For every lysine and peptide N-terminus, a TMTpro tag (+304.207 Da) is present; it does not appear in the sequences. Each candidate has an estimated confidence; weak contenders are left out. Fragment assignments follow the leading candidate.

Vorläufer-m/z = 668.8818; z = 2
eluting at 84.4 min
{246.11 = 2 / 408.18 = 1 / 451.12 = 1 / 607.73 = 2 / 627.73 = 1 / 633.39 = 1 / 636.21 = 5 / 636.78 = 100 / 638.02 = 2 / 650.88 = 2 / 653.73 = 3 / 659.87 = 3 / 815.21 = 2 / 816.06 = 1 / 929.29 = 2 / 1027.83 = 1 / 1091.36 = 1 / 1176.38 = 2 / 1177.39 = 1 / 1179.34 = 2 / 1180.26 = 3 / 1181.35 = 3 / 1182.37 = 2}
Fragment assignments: 1091.36: b7, 659.87: parent-H2O++
Likeliest peptide: GVQLIM[+15.9949]EAR (highly likely, 90%)
Modifications: oxidation on M6; Molecular formula: C51[13C]7H102N14[15N]2O17S; Calculated monoisotopic mass: 1335.7505 Da; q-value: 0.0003; Observed mass: 1335.749 Da; Order taken from the database: G1-E7, A8-R9

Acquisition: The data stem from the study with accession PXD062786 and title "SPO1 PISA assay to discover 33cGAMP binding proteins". Taxon: Bacillus phage SPO1. The study asks which proteins in Bacillus phage SPO1-infected cell lysate bind the bacterial immune signal 3′3′-cGAMP, as part of discovering the anti-CBASS protein Acb4. Lysates were incubated with buffer, 3′3′-cGAMP or 3′3′-cGG, heated across a temperature gradient, and the soluble proteins were compared by TMT-multiplexed proteome integral solubility alteration (PISA) proteomics. Experimental condition: material: phage-infected cell lysate; extract: soluble protein after heat treatment (PISA); multiplexed conditions: buffer control, 3′3′-cGAMP 200 µM, 3′3′-cGG 200 µM; heat gradient 48–58 °C. The proteins underwent trypsin digestion. Peptides were fragmented with CID and the spectra were recorded on Orbitrap Eclipse. Fragments were measured at unit resolution, so match them within 0.5 m/z.